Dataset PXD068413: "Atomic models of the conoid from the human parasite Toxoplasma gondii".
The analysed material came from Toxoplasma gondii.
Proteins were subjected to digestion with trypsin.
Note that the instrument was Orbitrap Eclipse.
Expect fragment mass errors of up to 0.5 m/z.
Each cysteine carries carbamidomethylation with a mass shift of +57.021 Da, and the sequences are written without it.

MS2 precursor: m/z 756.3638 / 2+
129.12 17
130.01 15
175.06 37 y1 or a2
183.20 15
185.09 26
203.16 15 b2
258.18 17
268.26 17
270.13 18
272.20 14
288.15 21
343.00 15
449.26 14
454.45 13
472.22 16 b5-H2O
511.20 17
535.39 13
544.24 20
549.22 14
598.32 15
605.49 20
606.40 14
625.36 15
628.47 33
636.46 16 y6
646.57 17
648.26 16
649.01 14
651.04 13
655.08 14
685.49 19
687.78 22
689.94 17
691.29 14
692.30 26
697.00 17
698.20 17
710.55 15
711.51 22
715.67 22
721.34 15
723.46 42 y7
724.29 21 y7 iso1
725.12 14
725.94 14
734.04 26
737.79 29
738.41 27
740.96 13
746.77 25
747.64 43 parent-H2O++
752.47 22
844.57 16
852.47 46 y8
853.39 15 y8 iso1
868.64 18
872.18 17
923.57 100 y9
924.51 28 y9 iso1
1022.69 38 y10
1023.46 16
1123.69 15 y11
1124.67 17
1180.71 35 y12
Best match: TTEGTVAESSSSLSR
P(correct): 0.99
Mods: none; Precursor error: +1.3 ppm; Explained intensity: 34%; Bond coverage: 8 of 14; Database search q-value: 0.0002; Species: Toxoplasma gondii; Precursor neutral mass: 1510.713 Da; Order not fixed by the main ion series: S10-R15